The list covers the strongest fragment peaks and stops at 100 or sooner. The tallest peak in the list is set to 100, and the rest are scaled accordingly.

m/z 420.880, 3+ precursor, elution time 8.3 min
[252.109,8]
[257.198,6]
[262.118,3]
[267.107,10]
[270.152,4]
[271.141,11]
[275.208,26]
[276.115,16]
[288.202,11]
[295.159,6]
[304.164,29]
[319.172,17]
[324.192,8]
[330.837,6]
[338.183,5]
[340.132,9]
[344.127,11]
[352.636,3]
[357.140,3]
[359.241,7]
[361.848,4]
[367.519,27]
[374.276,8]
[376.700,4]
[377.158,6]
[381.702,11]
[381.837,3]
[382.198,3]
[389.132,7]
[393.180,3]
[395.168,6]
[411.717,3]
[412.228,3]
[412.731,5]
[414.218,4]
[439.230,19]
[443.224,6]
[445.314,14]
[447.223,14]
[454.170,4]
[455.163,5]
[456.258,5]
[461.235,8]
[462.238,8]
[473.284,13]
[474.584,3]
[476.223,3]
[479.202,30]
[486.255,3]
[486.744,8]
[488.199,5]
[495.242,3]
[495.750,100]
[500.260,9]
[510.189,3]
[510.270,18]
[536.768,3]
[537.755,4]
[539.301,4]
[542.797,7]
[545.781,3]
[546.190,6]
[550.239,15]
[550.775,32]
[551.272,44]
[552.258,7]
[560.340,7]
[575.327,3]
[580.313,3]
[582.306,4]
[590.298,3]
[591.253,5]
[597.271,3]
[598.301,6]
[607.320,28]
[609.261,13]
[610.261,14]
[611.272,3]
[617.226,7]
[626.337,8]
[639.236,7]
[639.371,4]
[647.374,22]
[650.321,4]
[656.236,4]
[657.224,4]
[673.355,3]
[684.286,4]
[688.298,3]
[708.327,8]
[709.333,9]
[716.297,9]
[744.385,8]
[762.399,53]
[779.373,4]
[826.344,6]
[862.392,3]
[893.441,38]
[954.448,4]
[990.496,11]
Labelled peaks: 275.208 y2 | 374.276 y3 | 445.314 y4 | 560.340 y5 | 647.374 y6 | 324.192 y6(2+) | 762.399 y7 | 381.702 y7(2+) | 893.441 y8 | 447.223 y8(2+) | 990.496 y9 | 495.750 y9(2+) | 330.837 y9(3+) | 271.141 b3 | 257.198 y2-H2O | 744.385 y7-H2O | 486.744 y9-H2O(2+) | 550.775 y10-H2O(2+) | 551.272 y10-NH3(2+) | 344.127 int. PMD | 389.132 int. DSDA | 546.190 int. PMDSD | 617.226 int. PMDSDA
Suggested sequence: AAQPMDSDAVKK (high)
Monoisotopic mass: 1259.6180 Da | Cleavages seen: 8 of 11 | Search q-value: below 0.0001 | Protein: Protein-export membrane protein SecF (secF, Q1D3B7) | Order taken from the database: A1-Q3
Probably mixed in: EHQVDVAC[+57.0215]SGR, charge 3, m/z 419.86; its peaks: 267.107 b2 | 319.172 y3 | 395.168 b3 | 479.202 y4 | 550.239 y5 | 609.261 b5 | 708.327 b6 | 779.373 b7

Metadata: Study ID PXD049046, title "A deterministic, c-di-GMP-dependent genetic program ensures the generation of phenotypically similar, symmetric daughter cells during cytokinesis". Source species: Myxococcus xanthus. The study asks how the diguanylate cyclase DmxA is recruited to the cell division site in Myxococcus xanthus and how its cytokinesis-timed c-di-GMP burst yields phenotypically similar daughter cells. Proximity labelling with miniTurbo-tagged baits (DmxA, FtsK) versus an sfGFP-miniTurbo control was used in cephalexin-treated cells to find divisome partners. Cells with biotin 100 µM and cephalexin 35 µg/ml for 4 h; RIPA lysis, streptavidin bead enrichment, on-bead trypsin digest, C18 desalting; nanoLC C18 40 min gradient, Orbitrap Exploris 480, data-dependent acquisition. Sample details: material: cells; treatment: biotin 100 µM and cephalexin 35 µg/ml; time: 4 h; medium: 1% CTT liquid medium; extract: streptavidin enrichment of biotinylated proteins, on-bead tryptic digest. The peptides come from proteins digested with trypsin. The spectra come from Orbitrap Exploris 480, and fragmentation was by HCD.